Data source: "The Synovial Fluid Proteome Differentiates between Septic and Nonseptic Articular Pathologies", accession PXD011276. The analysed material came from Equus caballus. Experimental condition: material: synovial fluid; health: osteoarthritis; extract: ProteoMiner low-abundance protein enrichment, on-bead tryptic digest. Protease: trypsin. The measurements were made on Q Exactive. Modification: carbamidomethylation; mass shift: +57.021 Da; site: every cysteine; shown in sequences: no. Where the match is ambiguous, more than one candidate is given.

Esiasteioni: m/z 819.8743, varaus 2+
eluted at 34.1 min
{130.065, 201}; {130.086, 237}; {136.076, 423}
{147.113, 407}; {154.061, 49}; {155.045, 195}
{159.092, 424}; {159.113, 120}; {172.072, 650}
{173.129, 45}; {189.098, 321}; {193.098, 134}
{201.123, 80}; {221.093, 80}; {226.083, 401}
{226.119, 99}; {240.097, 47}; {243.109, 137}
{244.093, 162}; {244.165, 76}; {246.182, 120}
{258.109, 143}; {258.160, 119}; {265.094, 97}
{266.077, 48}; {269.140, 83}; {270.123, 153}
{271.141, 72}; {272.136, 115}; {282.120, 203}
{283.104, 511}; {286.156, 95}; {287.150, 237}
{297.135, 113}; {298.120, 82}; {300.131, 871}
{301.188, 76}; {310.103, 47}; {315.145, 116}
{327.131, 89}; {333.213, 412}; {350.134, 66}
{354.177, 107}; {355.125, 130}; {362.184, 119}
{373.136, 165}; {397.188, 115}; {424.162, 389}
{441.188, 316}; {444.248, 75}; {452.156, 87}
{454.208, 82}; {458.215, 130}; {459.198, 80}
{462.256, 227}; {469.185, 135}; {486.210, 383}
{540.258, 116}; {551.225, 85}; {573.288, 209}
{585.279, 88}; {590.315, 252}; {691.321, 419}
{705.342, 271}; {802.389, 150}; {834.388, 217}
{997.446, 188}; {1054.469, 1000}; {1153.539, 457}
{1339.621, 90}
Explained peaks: y1 +K 147.113; y2 +V 246.182; y3 +S 333.213; y4 +E 462.256; y5 +Q 590.315; y6 +D 705.342; y7 +E 834.388; y8 +Y 997.446; y9 +G 1054.469; y10 +V 1153.539; y11 +W 1339.621; b2 +GN 172.072; b3 +Q 300.131; b4 +W 486.210; b5 +V 585.279; y1-NH3 130.086; y4-H2O 444.248; y5-NH3 573.288; b2-H2O 154.061; b2-NH3 155.045; b3-H2O 282.120; b3-NH3 283.104; b4-NH3 469.185; a3 272.136; a4 458.215; int(GY-CO) 193.098; int(GY) 221.093; int(QE-H2O) 240.097; int(NQ) 243.109; int(DQ) 244.093; int(QE) 258.109; int(WV-CO) 258.160; int(WV) 286.156; int(QW-CO) 287.150; int(QW) 315.145; int(GYE) 350.134; int(EDQ-H2O) 355.125; int(EDQ) 373.136; imm(Y) 136.076; imm(W) 159.092
Candidates:
#1 GNQWVGYEDQESVK (0.99)
Mods: none
Chemical formula: C71H103N19O26
Theoretical neutral mass: 1637.7322 Da
Bond coverage: 12 of 13
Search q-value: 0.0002
Neutral mass: 1637.734 Da